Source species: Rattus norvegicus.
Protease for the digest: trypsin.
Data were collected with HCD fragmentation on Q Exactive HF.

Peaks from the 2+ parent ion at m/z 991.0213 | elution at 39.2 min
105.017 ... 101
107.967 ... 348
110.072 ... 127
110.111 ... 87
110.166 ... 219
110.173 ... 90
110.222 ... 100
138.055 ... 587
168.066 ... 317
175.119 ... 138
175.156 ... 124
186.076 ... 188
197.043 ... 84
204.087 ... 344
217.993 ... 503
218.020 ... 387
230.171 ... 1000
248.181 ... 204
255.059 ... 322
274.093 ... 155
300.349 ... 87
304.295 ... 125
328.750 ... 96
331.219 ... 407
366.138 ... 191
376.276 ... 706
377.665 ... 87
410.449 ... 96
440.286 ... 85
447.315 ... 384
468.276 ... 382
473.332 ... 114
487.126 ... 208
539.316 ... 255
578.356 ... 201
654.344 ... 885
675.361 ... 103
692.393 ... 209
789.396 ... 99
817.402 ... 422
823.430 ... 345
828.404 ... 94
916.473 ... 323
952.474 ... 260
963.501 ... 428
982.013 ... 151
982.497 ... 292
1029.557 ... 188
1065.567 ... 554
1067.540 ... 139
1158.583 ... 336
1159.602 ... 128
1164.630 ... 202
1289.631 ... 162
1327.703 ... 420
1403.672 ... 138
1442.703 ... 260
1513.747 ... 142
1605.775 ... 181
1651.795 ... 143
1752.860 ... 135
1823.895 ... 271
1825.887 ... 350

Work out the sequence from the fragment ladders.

Given a precursor m/z of 991.0213 and a charge of 2+, the neutral mass equals 1980.028 Da.

The y-ion series, read from the C-terminus, with a start of 19.018 (water plus a proton):
y1 376.276: +357.258 = K(+229.16)
y2 447.315: +71.039 = A
y3 578.356: +131.041 = M
y4 692.393: +114.037 = N
y5 823.430: +131.037 = M
y6 952.474: +129.044 = E
y7 1065.567: +113.093 = L/I
y8 1164.630: +99.063 = V
y9 1327.703: +163.073 = Y
MH+ minus the last y ion: 653.33 = a gap that this step does not resolve

Beginning at a proton (1.007), read the b ions from the N-terminus:
b1 331.219: +330.212 = T with the terminal +229.16
b2 468.276: +137.057 = H
b3 539.316: +71.040 = A
b4 654.344: +115.028 = D
b5 817.402: +163.058 = Y
b6 916.473: +99.071 = V
b7 1029.557: +113.084 = L/I
b8 1158.583: +129.026 = E
b9 1289.631: +131.048 = M
b10 1403.672: +114.041 = N
Last b ion to MH+ minus water: 559.35 = a gap that this step does not resolve

Matched to [+229.1629]-THADYVLEMNMAK[+229.1629], 1980.021 Da calc. The masses do not tell L from I, so that choice is not read from the ladders.

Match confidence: 99%
Peak labels: y1 = 376.276, y2 = 447.315, y3 = 578.356, y4 = 692.393, y5 = 823.430, y6 = 952.474, y7 = 1065.567, y8 = 1164.630, y9 = 1327.703, y10 = 1442.703, y11 = 1513.747, b1 = 331.219, b2 = 468.276, b3 = 539.316, b4 = 654.344, b5 = 817.402, b6 = 916.473, b7 = 1029.557, b8 = 1158.583, b9 = 1289.631, b10 = 1403.672, b12 = 1605.775, y4-NH3 = 675.361, a2 = 440.286, p-H2O 2+ = 982.013, p-NH3 2+ = 982.497, immonium H = 110.072, whole tag = 230.171